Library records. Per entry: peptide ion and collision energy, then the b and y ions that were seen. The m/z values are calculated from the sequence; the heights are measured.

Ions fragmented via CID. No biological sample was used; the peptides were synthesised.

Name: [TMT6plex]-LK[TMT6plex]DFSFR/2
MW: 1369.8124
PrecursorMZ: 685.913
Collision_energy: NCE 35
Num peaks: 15
322.187 20 y2
343.254 20 b1
409.219 40 y3
481.807 20 b4 2+
514.790 20 y6 2+
525.323 50 b5 2+
556.288 939 y4
598.858 80 b6 2+
671.315 70 y5
700.512 40 b2
815.539 999 b3
962.608 20 b4
1028.573 40 y6
1049.640 30 b5
1196.708 80 b6

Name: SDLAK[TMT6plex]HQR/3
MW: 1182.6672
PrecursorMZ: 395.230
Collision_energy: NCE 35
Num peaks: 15
175.119 100 y1
203.066 83 b2
220.622 117 y3 2+
303.178 150 y2
316.150 133 b3
372.726 100 b5 2+
387.187 67 b4
399.251 83 y4 2+
434.769 732 y5 2+
440.236 433 y3
441.256 233 b6 2+
491.311 999 y6 2+
505.285 100 b7 2+
548.825 150 y7 2+
744.445 33 b5

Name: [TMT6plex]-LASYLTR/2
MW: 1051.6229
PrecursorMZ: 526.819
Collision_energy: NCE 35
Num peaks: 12
175.119 310 y1
276.167 50 y2
343.254 340 b1
389.251 50 y3
414.291 210 b2
501.323 210 b3
552.314 80 y4
639.346 220 y5
664.387 709 b4
710.383 909 y6
777.471 999 b5
878.518 599 b6

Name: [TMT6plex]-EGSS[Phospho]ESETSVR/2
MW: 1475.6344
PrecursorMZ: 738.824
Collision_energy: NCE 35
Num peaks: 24
274.187 70 y2
296.158 30 y5 2+
359.213 410 b1
361.219 220 y3
404.196 30 y7 2+
416.234 110 b2
462.267 959 y4
487.695 50 y8 2+
503.266 170 b3
531.211 50 y9 2+
559.722 30 y10 2+
591.310 290 y5
670.265 120 b4
678.342 999 y6
799.307 150 b5
807.384 809 y7
886.339 100 b6
974.383 120 y8
1015.382 290 b7
1061.415 60 y9
1116.430 60 b8
1118.436 190 y10
1203.462 30 b9
1302.530 100 b10